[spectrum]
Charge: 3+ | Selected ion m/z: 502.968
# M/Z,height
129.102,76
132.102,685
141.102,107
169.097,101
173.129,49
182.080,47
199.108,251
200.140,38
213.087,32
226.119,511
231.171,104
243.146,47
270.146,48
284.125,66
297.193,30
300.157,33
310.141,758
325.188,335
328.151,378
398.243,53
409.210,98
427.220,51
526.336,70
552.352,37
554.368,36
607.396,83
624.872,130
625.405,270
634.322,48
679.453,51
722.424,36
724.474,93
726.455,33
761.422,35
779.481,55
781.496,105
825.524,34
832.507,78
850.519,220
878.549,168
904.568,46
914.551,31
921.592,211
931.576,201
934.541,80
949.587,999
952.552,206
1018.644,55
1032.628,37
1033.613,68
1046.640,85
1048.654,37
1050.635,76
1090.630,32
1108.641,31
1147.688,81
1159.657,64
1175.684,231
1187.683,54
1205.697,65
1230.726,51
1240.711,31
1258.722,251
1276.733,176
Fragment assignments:
  132.10 y1
  231.17 y2
  169.10 b2
  270.15 b3
  398.24 b4
  526.34 b5
  625.41 b6
  850.52 b8
  949.59 b9
  1046.64 b10
  1175.68 b11
  1276.73 b12
  607.40 b6-H2O
  832.51 b8-H2O
  931.58 b9-H2O
  1258.72 b12-H2O
  141.10 a2
  921.59 a9
  1018.64 a10
  1147.69 a11
  199.11 int(PT)
  226.12 int(PQ)
  310.14 int(PET-H2O)
  325.19 int(VPQ)
  328.15 int(PET)
  427.22 int(VPET)
  554.37 int(PTKKV)
Proposed peptide: APTKKVPQVPETVL
Estimated confidence: high
Chemical formula: C69H119N17O20; Calculated mass: 1505.8817 Da; Bonds covered: 11 of 13; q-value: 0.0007; Protein: Large ribosomal subunit protein uL30 (rpl-7, O01802); Taxon: Caenorhabditis elegans; Precursor neutral mass: 1505.882 Da; Order not shown by the fragments: A1-P2, P7-Q8

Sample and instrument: Organism(s): Caenorhabditis elegans. The sample: strain: syp-4::ha(ie29); gfp::cosa-1(meIs8); genotype: HA-tagged SYP-4, GFP-tagged COSA-1; material: meiotic nuclei from germline; time: young adult (48 hours after L1); medium: peptone-enriched nematode growth medium with E. coli OP50; treatment: bait: anti-HA antibody (SYP-4::HA); extract: anti-HA immunoprecipitation, in-gel digestion. Protein digestion was performed with chymotrypsin.